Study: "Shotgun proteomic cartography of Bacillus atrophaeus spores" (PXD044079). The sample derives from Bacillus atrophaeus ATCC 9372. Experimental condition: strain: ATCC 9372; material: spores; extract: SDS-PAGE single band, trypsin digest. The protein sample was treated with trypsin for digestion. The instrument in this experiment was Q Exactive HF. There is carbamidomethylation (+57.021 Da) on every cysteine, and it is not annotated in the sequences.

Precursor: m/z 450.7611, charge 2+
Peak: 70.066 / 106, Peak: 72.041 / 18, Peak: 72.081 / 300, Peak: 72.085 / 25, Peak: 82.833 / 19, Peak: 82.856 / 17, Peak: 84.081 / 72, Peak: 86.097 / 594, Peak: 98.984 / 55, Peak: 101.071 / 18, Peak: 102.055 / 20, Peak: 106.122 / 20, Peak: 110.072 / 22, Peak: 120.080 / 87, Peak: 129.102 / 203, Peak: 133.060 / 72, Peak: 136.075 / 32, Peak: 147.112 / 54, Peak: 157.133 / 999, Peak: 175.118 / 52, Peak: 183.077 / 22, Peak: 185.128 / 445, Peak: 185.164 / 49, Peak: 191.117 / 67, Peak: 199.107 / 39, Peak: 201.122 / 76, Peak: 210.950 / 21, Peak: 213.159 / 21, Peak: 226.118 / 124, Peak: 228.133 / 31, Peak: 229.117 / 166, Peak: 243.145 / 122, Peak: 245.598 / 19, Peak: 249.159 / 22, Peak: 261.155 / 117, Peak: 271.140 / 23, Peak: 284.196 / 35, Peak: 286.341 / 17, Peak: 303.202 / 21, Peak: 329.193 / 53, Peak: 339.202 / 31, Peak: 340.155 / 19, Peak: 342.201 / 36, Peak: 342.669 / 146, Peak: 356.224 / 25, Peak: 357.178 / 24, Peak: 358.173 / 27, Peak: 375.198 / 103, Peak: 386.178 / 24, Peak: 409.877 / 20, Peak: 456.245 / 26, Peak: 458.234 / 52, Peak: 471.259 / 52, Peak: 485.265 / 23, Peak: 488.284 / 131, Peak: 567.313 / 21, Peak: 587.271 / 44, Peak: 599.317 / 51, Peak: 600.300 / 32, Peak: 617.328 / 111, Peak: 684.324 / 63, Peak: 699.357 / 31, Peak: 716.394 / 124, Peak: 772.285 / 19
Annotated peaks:
| m/z | ion |
|---|---|
| 133.06 | y1 +N |
| 261.16 | y2 +K |
| 375.20 | y3 +N |
| 488.28 | y4 +L |
| 617.33 | y5 +E |
| 716.39 | y6 +V |
| 185.13 | b2 +AI |
| 284.20 | b3 +V |
| 243.15 | y2-H2O |
| 358.17 | y3-NH3 |
| 471.26 | y4-NH3 |
| 599.32 | y5-H2O |
| 600.30 | y5-NH3 |
| 157.13 | a2 |
| 185.16 | internal IV-CO |
| 201.12 | internal VE-CO |
| 213.16 | internal IV |
| 228.13 | internal LN |
| 229.12 | internal VE |
| 342.20 | internal IVE |
| 357.18 | internal ELN |
| 456.25 | internal VELN |
| 72.08 | imm. V |
| 84.08 | imm. K-NH3 |
| 86.10 | imm. L/I |
| 102.06 | imm. E |
Leading candidate: AIVELNKN
Match confidence: 99%
Alternative assignments: none in contention
Chemical formula: C39H69N11O13
Mass error: +0.0 ppm
Neutral mass: 899.508 Da
Order taken from the database: A1-I2